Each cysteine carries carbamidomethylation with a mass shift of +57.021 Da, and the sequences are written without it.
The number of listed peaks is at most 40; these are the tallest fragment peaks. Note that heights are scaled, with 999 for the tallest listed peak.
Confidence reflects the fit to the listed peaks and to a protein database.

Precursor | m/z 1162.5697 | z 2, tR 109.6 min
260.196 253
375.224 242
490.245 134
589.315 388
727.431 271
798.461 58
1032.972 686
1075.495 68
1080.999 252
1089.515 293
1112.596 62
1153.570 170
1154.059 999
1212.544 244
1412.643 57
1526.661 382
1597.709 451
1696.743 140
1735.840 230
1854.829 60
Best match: KVLESAVANAEHNEGADVDDLK, almost certain
Elemental formula: C97H158N28O38 | Monoisotopic mass: 2323.1292 Da | Precursor error: -1.9 ppm | Intensity explained: 97% | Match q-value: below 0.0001 | Residues the ladder does not order: K1-E4, S5-V7, A10-E11, N13-D17
Labelled peaks:
260.196 253 y2
375.224 242 y3
490.245 134 y4
589.315 388 y5
727.431 271 b7
798.461 58 b8
1032.972 686 b20²⁺
1075.495 68 y10
1080.999 252 b21-NH3²⁺
1089.515 293 b21²⁺
1112.596 62 b11
1153.570 170 p-H2O²⁺
1154.059 999 p-NH3²⁺
1212.544 244 y11
1412.643 57 y13
1526.661 382 y14
1597.709 451 y15
1696.743 140 ?
1735.840 230 b17
1854.829 60 y18

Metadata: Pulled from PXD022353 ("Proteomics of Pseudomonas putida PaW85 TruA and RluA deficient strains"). The sample comes from Pseudomonas putida KT2440. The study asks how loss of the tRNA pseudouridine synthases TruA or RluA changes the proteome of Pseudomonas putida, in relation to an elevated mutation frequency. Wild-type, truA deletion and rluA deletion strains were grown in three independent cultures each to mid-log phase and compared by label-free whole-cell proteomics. Recorded for this sample: strain: PaW85 (KT2440 isogenic); material: whole cells; genotype: wild type; medium: M9 glucose + casamino acids; time: mid-log phase. Proteins were cut into peptides with trypsin. Data acquired on LTQ Orbitrap XL.